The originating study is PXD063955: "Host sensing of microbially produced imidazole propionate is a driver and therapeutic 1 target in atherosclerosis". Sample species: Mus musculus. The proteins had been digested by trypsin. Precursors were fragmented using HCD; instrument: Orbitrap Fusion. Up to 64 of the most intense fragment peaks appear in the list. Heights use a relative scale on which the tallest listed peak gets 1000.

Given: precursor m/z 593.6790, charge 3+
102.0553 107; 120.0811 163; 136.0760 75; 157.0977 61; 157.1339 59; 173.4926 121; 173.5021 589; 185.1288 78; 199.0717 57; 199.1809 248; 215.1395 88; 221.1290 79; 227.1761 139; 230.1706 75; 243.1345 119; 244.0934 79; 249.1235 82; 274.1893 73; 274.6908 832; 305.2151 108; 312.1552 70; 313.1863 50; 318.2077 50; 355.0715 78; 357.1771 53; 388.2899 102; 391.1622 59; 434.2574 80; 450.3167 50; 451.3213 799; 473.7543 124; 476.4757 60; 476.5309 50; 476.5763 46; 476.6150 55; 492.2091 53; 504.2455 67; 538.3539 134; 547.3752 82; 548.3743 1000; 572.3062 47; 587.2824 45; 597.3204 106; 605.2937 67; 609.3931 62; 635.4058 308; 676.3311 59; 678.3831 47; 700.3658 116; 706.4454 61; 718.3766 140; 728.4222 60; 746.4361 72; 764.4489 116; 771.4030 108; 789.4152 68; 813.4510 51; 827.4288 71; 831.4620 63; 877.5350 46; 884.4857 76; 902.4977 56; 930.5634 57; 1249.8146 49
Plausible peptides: {"ILTFDQLALESPK[TMTpro]": "very high"}
Molecular formula: C76[13C]7H136N16[15N]2O24
Calculated mass: 1778.0150 Da
Mass error: +0.1 ppm
Protein: Large ribosomal subunit protein eL18 (Rpl18, P35980)
Position in protein: 120-132
Taxon: Mus musculus
Order taken from the database: T3-Q6
Peak labels: immonium E = 102.06, immonium F = 120.08, int. LA-CO = 157.13, int. LA = 185.13, a2 = 199.18, int. LT = 215.14, int. TF-CO = 221.13, b2 = 227.18, int. LE = 243.13, int. DQ = 244.09, int. TF = 249.12, y2²⁺ = 274.69, cleaved tag = 305.22, int. QLA = 313.19, y3²⁺ = 318.21, int. DQL = 357.18, int. FDQ = 391.16, y1 = 451.32, int. TFDQ = 492.21, int. FDQL = 504.25, y2 = 548.37, b5-H2O = 572.31, y3 = 635.41, b6-H2O = 700.37, b6 = 718.38, y4-H2O = 746.44, y4 = 764.45, b7-H2O = 813.45, b7 = 831.46, y5 = 877.54, b8-H2O = 884.49, b8 = 902.50, y6-H2O = 930.56